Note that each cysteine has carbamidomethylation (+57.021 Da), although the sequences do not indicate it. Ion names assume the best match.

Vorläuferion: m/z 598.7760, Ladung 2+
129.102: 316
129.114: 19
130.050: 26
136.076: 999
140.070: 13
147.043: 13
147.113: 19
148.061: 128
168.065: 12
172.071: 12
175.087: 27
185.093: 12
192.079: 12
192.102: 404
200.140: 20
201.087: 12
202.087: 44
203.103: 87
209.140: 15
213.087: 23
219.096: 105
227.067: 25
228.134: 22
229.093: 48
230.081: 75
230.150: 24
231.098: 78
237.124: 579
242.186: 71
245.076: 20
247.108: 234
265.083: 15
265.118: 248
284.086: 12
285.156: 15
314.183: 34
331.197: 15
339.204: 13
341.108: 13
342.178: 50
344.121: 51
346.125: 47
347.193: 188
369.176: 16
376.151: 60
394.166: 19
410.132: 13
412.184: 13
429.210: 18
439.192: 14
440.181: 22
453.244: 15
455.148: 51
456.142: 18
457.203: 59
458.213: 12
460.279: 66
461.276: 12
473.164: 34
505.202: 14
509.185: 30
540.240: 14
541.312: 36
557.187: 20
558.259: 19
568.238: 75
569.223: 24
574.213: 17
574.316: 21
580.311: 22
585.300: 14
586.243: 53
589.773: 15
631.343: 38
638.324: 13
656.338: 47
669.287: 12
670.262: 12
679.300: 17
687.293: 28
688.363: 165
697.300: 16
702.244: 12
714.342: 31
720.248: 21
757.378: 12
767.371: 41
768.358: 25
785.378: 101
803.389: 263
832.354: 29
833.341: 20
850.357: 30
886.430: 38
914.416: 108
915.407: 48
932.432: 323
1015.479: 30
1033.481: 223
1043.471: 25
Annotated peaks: [(148.061, "y1"), (219.096, "y2"), (347.193, "y3"), (460.279, "y4"), (574.316, "y5"), (631.343, "y6"), (688.363, "y7"), (803.389, "y8"), (932.432, "y9"), (1033.481, "y10"), (265.118, "b2"), (394.166, "b3"), (509.185, "b4"), (850.357, "b8"), (130.050, "y1-H2O"), (201.087, "y2-H2O"), (785.378, "y8-H2O"), (914.416, "y9-H2O"), (915.407, "y9-NH3"), (1015.479, "y10-H2O"), (247.108, "b2-H2O"), (376.151, "b3-H2O"), (720.248, "b7-NH3"), (832.354, "b8-H2O"), (237.124, "a2"), (589.773, "parent-H2O^2"), (172.071, "internal GN"), (200.140, "internal KA"), (203.103, "internal TE-CO"), (213.087, "internal TE-H2O"), (227.067, "internal ED-H2O"), (228.134, "internal NL"), (229.093, "internal GGN"), (231.098, "internal TE"), (242.186, "internal LK"), (245.076, "internal ED"), (285.156, "internal GNL"), (342.178, "internal GGNL"), (344.121, "internal DGGN"), (346.125, "internal TED"), (136.076, "imm. Y")]
ID: YTEDGGNLKAE
Match confidence: 99%
PTMs: none | Elemental formula: C50H77N13O21 | Error: +1.5 ppm | Matched intensity: 69% | Bond coverage: 10 of 10 | Observed mass: 1195.537 Da | Cleavage: one end was not made by the enzyme | Order not shown by the fragments: none

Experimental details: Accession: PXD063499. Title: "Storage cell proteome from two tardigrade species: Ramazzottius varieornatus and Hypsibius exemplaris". The study covers Ramazzottius varieornatus and Hypsibius exemplaris. For digestion, trypsin was used. The instrument in this experiment was Orbitrap Exploris 480; ions were fragmented by HCD.